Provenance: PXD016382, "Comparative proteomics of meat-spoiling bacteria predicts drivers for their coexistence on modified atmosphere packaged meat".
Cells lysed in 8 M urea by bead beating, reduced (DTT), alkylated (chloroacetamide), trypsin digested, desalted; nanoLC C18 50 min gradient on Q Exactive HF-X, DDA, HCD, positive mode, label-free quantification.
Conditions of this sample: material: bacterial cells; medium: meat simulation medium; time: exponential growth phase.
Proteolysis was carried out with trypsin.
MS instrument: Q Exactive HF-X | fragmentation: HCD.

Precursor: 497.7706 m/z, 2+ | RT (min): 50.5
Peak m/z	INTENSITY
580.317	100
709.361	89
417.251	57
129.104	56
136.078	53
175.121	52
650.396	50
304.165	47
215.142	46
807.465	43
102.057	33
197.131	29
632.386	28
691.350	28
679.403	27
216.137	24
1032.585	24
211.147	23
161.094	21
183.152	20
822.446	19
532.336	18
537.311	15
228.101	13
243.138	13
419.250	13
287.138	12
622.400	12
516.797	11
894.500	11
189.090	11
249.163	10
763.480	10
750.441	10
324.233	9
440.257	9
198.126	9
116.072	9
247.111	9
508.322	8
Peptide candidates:
1. LSVEDYLR 0.60
2. another sequence or form 0.40
Measured neutral mass: 993.527 Da
Assignments: {"imm Y": 136.078, "y1": 175.121}